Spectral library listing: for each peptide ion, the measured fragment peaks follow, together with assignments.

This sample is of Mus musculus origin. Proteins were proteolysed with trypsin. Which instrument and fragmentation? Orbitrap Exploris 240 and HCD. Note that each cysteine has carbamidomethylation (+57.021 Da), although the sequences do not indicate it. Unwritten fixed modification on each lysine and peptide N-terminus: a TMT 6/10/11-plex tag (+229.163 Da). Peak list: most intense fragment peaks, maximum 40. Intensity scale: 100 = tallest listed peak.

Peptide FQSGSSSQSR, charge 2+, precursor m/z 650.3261
110.071|48
158.092|27 = y1-NH3
175.119|61 = y1
202.109|17
230.170|89 = tag ion
245.124|14 = y2-NH3
246.156|12
247.130|18
258.098|42
262.151|10 = y2
275.125|40
349.244|28 = a1
377.238|36 = b1
456.292|24
505.297|31 = b2
572.789|11
592.329|11 = b3
635.322|18
641.321|34 = precursor-H2O²⁺
641.361|13
684.402|23
708.326|19 = y7
708.387|11 = a5
736.382|36 = b5
795.358|37 = y8
795.420|10 = a6
823.414|33 = b6
892.435|12 = b7-H2O
906.391|14 = y9-NH3
910.447|25 = b7
923.417|46 = y9
1025.525|82
1038.505|17 = b8
1070.485|34
1124.506|15
1126.518|13
1127.514|15
1141.523|63
1142.521|100
1144.533|86
Confidence: high, 99%

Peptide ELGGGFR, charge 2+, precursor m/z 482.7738
110.071|27
112.087|8 = R-NH3 immonium
115.086|7
120.081|30 = F immonium
136.075|11
158.092|10 = y1-NH3
175.119|27 = y1
230.170|100 = tag ion
248.180|7
315.259|10
343.254|12
344.248|9
358.228|9
358.247|8
359.213|10 = b1
376.275|48
447.312|8
472.296|8 = b2
474.295|9
491.299|7
504.334|9
529.317|14 = b3
589.321|12
602.352|8
606.335|15 = y6
615.364|10 = a5
622.342|20
643.360|22 = b5
643.903|8
644.402|17
644.903|18
645.406|20
730.443|19
735.424|9
806.467|22
807.411|8
807.465|30
809.422|20
809.476|26
810.473|31
Confidence: high, 99%

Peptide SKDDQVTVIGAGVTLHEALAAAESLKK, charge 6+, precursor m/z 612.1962
110.071|28 = H immonium
120.081|11
136.076|15
230.169|17 = tag ion
357.066|13
376.275|29 = y1
395.247|13 = b3²⁺
405.564|17
411.567|15
452.760|75 = b4²⁺
461.274|20
467.328|26 = y4²⁺
473.328|42
489.360|13
516.790|100 = b5²⁺
531.849|19 = y5²⁺
552.326|18
566.324|51 = b6²⁺
567.368|19 = y6²⁺
576.013|16 = y12³⁺
594.832|18
602.888|16 = y7²⁺
607.842|91 = b7-H2O²⁺
616.848|77 = b7²⁺
638.405|30 = y8²⁺
657.376|23 = b8-H2O²⁺
666.382|37 = b8²⁺
671.392|15
694.947|17 = y9²⁺
699.754|12
723.099|9 = y17³⁺
730.465|38 = y10²⁺
742.106|35 = y18³⁺
751.435|10 = b10²⁺
779.802|12 = y19³⁺
780.135|19 = y19³⁺ 13C
784.476|17
794.986|39 = y11²⁺
863.517|33 = y12²⁺
970.582|10 = y14²⁺
Confidence: high, 98%

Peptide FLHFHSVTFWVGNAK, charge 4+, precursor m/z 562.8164
110.071|41 = H immonium
120.081|28 = F immonium
132.081|6
136.076|7
159.091|79 = W immonium
187.086|14
230.170|23 = tag ion
376.275|48 = y1
407.203|5
442.260|22
447.312|27 = y2
456.258|29 = b5²⁺
476.772|6
485.776|9
490.322|12 = b2
490.768|36 = b6-H2O²⁺
499.774|41 = b6²⁺
526.305|7
535.309|18
540.303|22 = b7-H2O²⁺
544.329|6 = y3-NH3
549.308|13 = b7²⁺
577.820|8
581.822|9
585.835|5
590.826|100 = b8-H2O²⁺
599.832|14 = b8²⁺
601.350|30 = y4-NH3
618.377|64 = y4
627.381|26 = b3
650.362|10
659.367|11
664.361|13 = b9-H2O²⁺
673.367|14 = b9²⁺
700.420|8 = y5-NH3
717.445|7 = y5
744.410|10
752.411|7
774.450|37 = b4
911.510|6 = b5
Confidence: high, 99%